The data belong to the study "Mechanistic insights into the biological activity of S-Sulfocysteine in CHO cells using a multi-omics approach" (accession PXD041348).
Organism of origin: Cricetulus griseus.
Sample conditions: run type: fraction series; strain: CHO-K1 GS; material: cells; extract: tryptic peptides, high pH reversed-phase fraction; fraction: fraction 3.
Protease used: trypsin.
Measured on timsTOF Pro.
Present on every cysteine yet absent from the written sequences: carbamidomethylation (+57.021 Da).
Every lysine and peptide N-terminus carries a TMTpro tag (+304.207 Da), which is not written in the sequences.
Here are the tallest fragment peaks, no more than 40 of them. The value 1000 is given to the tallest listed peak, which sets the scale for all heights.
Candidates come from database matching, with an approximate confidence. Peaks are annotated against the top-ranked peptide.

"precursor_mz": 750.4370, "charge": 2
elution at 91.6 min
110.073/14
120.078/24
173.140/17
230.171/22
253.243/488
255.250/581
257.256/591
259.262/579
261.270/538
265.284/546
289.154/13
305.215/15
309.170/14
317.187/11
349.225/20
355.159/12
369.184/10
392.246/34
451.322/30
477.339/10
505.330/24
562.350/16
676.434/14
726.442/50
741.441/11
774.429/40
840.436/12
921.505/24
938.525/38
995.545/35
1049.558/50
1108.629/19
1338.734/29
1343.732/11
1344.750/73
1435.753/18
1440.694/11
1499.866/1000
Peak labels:
* 451.32 = y1+
* 726.44 = y3+
* 938.53 = y5+
* 995.55 = y6+
* 1108.63 = y7+
* 392.25 = b1+
* 505.33 = b2+
* 562.35 = b3+
* 774.43 = b5+
* 921.51 = b6+
* 1049.56 = b7+
* 477.34 = a2+
* 1499.87 = prec+
* 305.22 = intact tag
Best candidate: SIGPDFQK (highly likely, 85%)
Molecular formula: C56[13C]14H112N12[15N]4O19
Calculated mass: 1498.8641 Da
Precursor error: -3.1 ppm
Matched intensity: 27%
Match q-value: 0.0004
Termini: one end was not made by the enzyme
Stretches of unproven order: P4-D5